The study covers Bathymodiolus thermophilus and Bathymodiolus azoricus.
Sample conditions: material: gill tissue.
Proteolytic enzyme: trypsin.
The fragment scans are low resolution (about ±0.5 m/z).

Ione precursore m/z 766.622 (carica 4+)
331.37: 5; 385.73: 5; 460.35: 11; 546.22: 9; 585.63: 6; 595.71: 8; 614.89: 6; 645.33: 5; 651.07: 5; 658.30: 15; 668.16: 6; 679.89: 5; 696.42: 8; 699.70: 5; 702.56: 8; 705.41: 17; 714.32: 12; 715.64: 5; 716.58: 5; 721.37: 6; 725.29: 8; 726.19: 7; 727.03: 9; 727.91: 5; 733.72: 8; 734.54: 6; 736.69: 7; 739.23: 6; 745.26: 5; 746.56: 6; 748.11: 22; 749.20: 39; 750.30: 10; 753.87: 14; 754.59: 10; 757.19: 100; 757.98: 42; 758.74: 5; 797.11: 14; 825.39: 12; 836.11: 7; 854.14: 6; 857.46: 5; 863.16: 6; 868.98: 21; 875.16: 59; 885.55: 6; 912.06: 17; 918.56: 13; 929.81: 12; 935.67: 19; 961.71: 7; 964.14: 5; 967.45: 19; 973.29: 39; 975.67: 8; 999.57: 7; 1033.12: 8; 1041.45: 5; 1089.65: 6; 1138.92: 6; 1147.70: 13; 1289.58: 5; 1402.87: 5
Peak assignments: y3 +AIK (331.37), y4 +E (460.35), y7^2+ +PNV (385.73), y8 +D (885.55), y9 +N (999.57), y11^2+ +ND (614.89), y12^2+ +S (658.30), y14^2+ +GV (736.69), b12^2+ (679.89), b14^2+ +AY (797.11), b15^2+ +G (825.39), b16^2+ +V (875.16), b17^2+ +S (918.56), b19^2+ +ND (1033.12), b21^2+ +ND (1147.70), b24^3+ +PNV (868.98), b25^3+ +E (912.06), b26^2+ +A (1402.87), b26^3+ (935.67), b27^3+ +I (973.29), b18^2+ or y18-H2O^2+ (975.67)
Putative peptide: VLSDKSEHLSFDAYGVSNDNDPNVEAIK - very strong
Modified residues: none; Observed mass: 3062.459 Da; Residues whose order the peaks leave open: V1-D12, A13-Y14, N18-D19, P22-V24